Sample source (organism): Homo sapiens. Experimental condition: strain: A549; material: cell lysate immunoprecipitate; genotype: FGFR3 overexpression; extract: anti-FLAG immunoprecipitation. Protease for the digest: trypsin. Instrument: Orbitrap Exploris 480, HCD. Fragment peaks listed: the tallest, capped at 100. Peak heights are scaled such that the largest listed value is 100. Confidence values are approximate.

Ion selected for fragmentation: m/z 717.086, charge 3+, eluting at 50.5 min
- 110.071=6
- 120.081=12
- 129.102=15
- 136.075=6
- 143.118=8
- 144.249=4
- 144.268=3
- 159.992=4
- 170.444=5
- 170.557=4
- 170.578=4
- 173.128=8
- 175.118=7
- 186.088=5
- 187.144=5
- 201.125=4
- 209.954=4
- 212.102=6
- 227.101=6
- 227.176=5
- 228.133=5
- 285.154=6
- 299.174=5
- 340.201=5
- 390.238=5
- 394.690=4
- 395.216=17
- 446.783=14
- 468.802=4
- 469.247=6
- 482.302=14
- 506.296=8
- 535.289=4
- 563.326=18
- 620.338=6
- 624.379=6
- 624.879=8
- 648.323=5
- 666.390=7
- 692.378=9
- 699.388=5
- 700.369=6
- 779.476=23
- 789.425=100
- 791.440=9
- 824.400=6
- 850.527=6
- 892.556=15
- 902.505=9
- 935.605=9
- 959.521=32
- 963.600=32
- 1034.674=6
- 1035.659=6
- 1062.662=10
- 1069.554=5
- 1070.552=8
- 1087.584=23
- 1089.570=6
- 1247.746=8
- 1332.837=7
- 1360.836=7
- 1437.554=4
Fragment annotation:
y1 +R	175.118
y5	563.326
y6 +E	692.378
y7 +P	789.425
y7++	395.216
y8 +L	902.505
y9 +G	959.521
y10 +Q	1087.584
b2 +LL	227.176
b6	666.390
b7 +L	779.476
b7++	390.238
b8 +L	892.556
b8++	446.783
b9 +A	963.600
b9++	482.302
b10 +V	1062.662
b12 +QG	1247.746
b12++	624.379
b13 +L	1360.836
y10-NH3	1070.552
y10-H2O++	535.289
y12-H2O++	620.338
a9	935.605
a10	1034.674
a13	1332.837
int QG	186.088
int EP	227.101
int VQ	228.133
int VQG	285.154
immonium F	120.081
b12++ isotope	624.879
Assignment: LLREPGLLAVQGLPEGLAFR - almost certain
Mods: none; Calculated monoisotopic mass: 2148.2419 Da; Explained intensity: 72%; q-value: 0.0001; Protein: General transcription factor II-I repeat domain-containing protein 1 (GTF2IRD1, Q9UHL9); Location: 157-176; Protein's organism: Homo sapiens; Precursor neutral mass: 2148.236 Da